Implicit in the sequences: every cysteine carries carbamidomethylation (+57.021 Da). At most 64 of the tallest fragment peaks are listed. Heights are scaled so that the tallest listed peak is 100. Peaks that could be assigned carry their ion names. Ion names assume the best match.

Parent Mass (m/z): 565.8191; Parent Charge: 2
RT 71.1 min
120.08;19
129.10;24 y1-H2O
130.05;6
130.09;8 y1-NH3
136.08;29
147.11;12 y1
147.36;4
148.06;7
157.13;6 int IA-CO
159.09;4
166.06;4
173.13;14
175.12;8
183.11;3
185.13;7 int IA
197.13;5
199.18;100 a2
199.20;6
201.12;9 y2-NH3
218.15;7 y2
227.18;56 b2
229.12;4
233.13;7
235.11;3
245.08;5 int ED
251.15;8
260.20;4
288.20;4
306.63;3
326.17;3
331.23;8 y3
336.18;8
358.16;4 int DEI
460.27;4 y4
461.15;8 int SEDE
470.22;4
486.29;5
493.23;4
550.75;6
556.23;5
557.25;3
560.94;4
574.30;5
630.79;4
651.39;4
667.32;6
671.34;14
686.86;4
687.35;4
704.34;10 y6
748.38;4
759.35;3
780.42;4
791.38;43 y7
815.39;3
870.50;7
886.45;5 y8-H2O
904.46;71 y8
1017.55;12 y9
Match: LLLSEDEIAK, probability 99%
Calculated mass: 1129.6231 Da; Mass error: +0.5 ppm; Matched intensity: 62%; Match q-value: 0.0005; Protein's organism: Cricetulus griseus; Order not shown by the fragments: E5-D6

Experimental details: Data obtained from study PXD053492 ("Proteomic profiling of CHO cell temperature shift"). Material from Cricetulus griseus was analysed. Experimental condition: strain: CHO-K1 (monoclonal antibody producing); material: cells; medium: SFM-II; treatment: 37 °C (no shift). Digestion enzyme: trypsin. These are HCD spectra acquired on Orbitrap Eclipse.